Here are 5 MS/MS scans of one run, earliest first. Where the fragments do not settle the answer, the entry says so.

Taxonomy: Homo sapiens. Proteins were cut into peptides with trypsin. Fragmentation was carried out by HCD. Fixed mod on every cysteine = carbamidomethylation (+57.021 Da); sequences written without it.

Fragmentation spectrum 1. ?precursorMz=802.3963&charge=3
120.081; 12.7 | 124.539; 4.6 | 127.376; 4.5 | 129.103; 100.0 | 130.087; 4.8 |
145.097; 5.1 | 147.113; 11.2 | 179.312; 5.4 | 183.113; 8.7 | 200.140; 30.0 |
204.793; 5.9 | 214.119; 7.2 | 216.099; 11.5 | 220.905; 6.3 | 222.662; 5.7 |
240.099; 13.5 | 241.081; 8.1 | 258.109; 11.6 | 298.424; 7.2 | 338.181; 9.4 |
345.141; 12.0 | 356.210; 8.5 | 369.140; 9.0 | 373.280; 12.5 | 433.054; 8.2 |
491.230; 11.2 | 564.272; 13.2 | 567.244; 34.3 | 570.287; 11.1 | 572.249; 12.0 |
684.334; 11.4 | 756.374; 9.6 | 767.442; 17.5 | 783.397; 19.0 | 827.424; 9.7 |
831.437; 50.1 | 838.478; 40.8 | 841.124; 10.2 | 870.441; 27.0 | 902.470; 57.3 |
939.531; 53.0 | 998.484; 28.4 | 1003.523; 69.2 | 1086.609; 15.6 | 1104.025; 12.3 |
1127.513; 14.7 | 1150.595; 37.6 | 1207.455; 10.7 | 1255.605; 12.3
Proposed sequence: AKGPSENVSQEQFTASM[Oxidation]SHLLK
Probability: 99%
Other candidates: -
Peak identities: 120.081 (b3-H2O++); 129.103 (y1-H2O); 130.087 (y1-NH3); 147.113 (y1); 183.113 (b2-NH3); 200.140 (b2); 214.119 (internal-NV); 216.099 (internal-SQ); 240.099 (internal-QE-H2O); 258.109 (internal-QE); 338.181 (internal-SHL); 345.141 (internal-SQE); 373.280 (y3); 491.230 (b10-NH3++); 564.272 (b11++); 570.287 (b6); 684.334 (b7); 767.442 (y7-CH4SO); 783.397 (b8); 831.437 (y7); 838.478 (y8-CH4SO); 870.441 (b9); 902.470 (y8); 939.531 (y9-CH4SO); 998.484 (b10); 1003.523 (y9); 1127.513 (b11); 1150.595 (y10); 1255.605 (b12)

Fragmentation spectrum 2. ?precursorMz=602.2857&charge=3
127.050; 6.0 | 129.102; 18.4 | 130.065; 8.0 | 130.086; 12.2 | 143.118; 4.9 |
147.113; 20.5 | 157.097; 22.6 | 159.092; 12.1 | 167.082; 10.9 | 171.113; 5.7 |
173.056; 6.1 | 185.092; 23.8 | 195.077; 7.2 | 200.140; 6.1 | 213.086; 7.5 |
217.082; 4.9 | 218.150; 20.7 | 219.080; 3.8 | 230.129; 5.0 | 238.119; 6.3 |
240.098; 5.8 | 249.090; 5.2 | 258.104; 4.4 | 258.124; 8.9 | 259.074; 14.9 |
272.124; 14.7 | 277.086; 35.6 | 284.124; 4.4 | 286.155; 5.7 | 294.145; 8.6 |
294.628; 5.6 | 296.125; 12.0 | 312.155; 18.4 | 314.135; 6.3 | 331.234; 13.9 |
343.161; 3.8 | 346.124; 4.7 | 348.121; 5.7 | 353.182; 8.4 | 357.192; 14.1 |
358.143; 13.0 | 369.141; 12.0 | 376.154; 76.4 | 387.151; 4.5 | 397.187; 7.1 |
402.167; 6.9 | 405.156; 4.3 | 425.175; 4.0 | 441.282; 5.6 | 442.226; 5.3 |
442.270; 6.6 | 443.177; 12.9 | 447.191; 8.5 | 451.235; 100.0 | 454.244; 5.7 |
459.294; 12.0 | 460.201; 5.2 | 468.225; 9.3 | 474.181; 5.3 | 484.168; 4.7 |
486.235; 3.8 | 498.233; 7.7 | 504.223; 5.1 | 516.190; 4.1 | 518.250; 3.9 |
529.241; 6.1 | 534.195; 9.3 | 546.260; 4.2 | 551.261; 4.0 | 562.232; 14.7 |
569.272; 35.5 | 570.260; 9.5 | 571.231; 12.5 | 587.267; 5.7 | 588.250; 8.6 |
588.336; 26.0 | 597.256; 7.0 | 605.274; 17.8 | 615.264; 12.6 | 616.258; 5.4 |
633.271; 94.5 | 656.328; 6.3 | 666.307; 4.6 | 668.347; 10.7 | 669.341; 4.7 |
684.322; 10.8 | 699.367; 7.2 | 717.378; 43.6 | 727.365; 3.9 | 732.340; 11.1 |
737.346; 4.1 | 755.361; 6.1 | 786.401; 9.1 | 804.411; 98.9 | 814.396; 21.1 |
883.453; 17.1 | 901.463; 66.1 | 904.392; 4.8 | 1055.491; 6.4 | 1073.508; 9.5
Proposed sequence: M[Oxidation]EVWAVGDPSEEQLAK
Probability: 99%
Other candidates: -
Peak identities: 129.102 (y1-H2O); 130.086 (y1-NH3); 143.118 (internal-AV-CO); 147.113 (y1); 157.097 (internal-VG); 159.092 (immonium W); 167.082 (internal-PS-H2O); 171.113 (internal-AV); 173.056 (internal-GD); 185.092 (internal-PS); 200.140 (y2-H2O); 213.086 (b2-CH4SO); 217.082 (internal-SE); 218.150 (y2); 230.129 (internal-WA-CO); 249.090 (a2); 258.124 (internal-WA); 259.074 (b2-H2O); 272.124 (internal-VGD); 277.086 (b2); 286.155 (y5-NH3++); 296.125 (internal-PSE-H2O); 312.155 (b3-CH4SO); 314.135 (internal-PSE); 331.234 (y3); 343.161 (internal-AVGD); 346.124 (internal-SEE); 357.192 (internal-VWA); 358.143 (b3-H2O); 369.141 (internal-EEQ-H2O); 376.154 (b3); 387.151 (internal-EEQ); 441.282 (y4-H2O); 442.226 (y8-H2O++); 442.270 (y4-NH3); 443.177 (internal-PSEE); 451.235 (y8++); 459.294 (y4); 474.181 (internal-SEEQ); 486.235 (internal-EVWA); 498.233 (b4-CH4SO); 562.232 (b4); 569.272 (b5-CH4SO); 588.336 (y5); 605.274 (a5); 615.264 (b5-H2O); 633.271 (b5); 684.322 (internal-PSEEQL); 699.367 (y6-H2O); 717.378 (y6); 732.340 (b6); 786.401 (y7-H2O); 804.411 (y7); 883.453 (y8-H2O); 901.463 (y8); 904.392 (b8); 1073.508 (y10)

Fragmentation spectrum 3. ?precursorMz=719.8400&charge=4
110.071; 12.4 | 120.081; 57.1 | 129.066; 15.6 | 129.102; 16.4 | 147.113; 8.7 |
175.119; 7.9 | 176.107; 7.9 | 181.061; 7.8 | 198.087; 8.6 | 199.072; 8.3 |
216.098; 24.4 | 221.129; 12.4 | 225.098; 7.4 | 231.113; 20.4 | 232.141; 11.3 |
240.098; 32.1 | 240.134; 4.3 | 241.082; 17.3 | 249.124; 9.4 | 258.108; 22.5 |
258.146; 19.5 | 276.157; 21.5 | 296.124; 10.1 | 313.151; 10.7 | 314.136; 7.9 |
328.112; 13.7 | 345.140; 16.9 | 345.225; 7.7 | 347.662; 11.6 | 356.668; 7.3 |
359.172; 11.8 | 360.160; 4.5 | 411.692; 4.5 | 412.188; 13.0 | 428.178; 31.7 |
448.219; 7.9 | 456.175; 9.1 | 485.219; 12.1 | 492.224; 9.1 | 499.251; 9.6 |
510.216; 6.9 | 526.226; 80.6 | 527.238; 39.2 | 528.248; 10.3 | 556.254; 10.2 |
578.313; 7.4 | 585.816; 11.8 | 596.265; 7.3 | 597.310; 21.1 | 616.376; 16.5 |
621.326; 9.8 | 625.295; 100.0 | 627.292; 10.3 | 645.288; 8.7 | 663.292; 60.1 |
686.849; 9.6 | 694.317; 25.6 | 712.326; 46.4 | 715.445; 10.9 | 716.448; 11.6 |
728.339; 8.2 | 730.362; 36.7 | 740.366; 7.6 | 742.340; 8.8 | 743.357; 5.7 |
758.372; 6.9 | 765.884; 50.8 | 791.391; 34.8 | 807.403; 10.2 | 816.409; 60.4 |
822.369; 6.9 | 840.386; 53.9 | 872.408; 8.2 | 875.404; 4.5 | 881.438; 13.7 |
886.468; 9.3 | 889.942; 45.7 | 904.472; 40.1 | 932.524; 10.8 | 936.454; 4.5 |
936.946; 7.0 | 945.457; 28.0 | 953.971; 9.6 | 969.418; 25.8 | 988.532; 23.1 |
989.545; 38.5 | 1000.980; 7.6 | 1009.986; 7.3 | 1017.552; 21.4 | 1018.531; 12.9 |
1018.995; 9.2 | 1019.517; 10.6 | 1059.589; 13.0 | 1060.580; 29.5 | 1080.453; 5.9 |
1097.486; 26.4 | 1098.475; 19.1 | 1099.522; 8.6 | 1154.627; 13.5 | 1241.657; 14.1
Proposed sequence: [Acetyl]-GPSENVSQEQFTASMSHLLKGNSEEK
Probability: 99%
Other candidates: -
Peak identities: 110.071 (immonium H); 120.081 (immonium F); 129.102 (y1-H2O); 147.113 (y1); 258.146 (y2-H2O); 276.157 (y2); 296.124 (internal-PSE-H2O); 314.136 (internal-PSE); 345.140 (internal-SQE); 428.178 (internal-PSEN); 448.219 (internal-QFTA); 492.224 (y4); 621.326 (y11++); 645.288 (y6-H2O); 663.292 (y6); 686.849 (y12++); 730.362 (y13++); 765.884 (y14++); 791.391 (y7); 807.403 (y15-H2O++); 816.409 (y15++); 881.438 (y16-NH3++); 886.468 (y8-H2O); 889.942 (y16++); 904.472 (y8); 945.457 (y17-NH3++); 953.971 (y17++); 1009.986 (y18-NH3++); 1017.552 (y9); 1080.453 (b10-H2O); 1098.475 (b10); 1154.627 (y10); 1241.657 (y11)

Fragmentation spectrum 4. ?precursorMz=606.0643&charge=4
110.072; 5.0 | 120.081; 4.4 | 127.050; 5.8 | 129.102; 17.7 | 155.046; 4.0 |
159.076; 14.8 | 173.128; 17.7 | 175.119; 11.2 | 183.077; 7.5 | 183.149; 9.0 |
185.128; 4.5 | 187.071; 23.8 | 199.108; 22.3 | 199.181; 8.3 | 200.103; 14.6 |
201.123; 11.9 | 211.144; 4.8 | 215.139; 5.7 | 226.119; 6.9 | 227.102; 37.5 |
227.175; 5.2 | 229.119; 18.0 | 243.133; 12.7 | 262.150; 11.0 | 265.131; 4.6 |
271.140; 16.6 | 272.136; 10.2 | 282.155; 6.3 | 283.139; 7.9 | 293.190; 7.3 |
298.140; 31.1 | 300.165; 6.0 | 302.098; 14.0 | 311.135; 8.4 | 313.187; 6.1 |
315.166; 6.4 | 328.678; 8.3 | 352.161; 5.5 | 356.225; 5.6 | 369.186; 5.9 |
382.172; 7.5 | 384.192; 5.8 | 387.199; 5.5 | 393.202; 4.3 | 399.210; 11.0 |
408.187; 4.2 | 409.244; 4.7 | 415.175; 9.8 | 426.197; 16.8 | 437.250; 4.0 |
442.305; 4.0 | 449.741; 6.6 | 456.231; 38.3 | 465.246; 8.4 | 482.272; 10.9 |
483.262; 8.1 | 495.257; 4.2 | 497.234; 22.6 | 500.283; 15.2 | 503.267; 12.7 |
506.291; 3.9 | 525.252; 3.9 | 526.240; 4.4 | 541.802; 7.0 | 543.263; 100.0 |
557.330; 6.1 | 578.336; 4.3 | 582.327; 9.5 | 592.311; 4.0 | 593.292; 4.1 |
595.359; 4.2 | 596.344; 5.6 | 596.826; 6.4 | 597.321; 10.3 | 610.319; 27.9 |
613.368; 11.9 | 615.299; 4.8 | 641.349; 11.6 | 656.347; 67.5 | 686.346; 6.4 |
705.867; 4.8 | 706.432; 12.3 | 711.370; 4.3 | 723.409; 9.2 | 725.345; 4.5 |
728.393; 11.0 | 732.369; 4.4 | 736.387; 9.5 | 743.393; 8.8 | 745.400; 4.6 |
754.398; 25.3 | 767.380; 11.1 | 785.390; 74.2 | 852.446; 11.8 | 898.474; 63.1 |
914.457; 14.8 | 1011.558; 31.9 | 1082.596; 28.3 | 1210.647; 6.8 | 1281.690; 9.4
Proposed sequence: GNKSILDADPEAQALLEISGHSR
Probability: 99%
Other candidates: -
Peak identities: 110.072 (immonium H); 155.046 (b2-NH3); 159.076 (internal-DA-CO); 173.128 (internal-SI-CO); 175.119 (y1); 185.128 (internal-AL); 187.071 (internal-DA); 199.108 (internal-PE-CO); 199.181 (internal-IL-CO); 200.103 (internal-AQ); 201.123 (internal-SI); 215.139 (internal-LE-CO); 227.102 (internal-PE); 227.175 (internal-IL); 229.119 (internal-LD); 243.133 (internal-LE); 262.150 (y2); 271.140 (internal-AQA); 272.136 (y5++); 282.155 (b3-H2O); 283.139 (b3-NH3); 298.140 (internal-PEA); 300.165 (b3); 302.098 (internal-DAD); 313.187 (internal-QAL); 328.678 (y6++); 369.186 (b4-H2O); 384.192 (y7-H2O++); 387.199 (b4); 393.202 (y7++); 399.210 (y3); 426.197 (internal-PEAQ); 442.305 (internal-KSIL); 449.741 (y8++); 456.231 (y4); 482.272 (b5-H2O); 497.234 (internal-PEAQA); 500.283 (b5); 503.267 (y14+++); 525.252 (y5-H2O); 526.240 (y5-NH3); 541.802 (y10++); 543.263 (y5); 595.359 (b6-H2O); 596.344 (b6-NH3); 596.826 (y11-H2O++); 597.321 (y11-NH3++); 610.319 (internal-PEAQAL); 613.368 (b6); 641.349 (y12++); 656.347 (y6); 705.867 (y13++); 711.370 (b7-NH3); 728.393 (b7); 754.398 (y14++); 767.380 (y7-H2O); 785.390 (y7); 898.474 (y8); 914.457 (b9); 1011.558 (y9); 1082.596 (y10); 1210.647 (y11); 1281.690 (y12)

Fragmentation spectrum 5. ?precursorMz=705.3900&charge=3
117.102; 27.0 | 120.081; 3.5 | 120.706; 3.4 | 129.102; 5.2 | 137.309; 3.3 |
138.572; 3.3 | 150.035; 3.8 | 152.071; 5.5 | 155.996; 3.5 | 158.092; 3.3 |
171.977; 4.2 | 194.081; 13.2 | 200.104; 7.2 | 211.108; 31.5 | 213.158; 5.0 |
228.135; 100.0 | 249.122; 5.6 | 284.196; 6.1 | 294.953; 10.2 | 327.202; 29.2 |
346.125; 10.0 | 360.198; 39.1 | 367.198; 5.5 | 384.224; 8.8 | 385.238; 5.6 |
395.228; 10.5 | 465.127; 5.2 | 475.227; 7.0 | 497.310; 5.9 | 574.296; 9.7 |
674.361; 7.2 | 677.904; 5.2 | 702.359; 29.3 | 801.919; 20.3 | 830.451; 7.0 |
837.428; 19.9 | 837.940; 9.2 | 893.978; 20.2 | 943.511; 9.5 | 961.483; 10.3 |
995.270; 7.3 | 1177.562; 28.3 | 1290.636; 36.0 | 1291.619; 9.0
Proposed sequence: VQVLAAQ[Deamidated]LLSDMKLQDGKR
Probability: 30%
Other candidates: VQVLAAQLLSDMKLQ[Deamidated]DGKR (prob. 30%); another sequence or form (prob. 40%)
The fragments leave the site open.
Peak identities (first sequence): 158.092 (y1-NH3); 211.108 (b2-NH3); 228.135 (b2); 284.196 (internal-VLA); 327.202 (b3); 837.940 (y15++)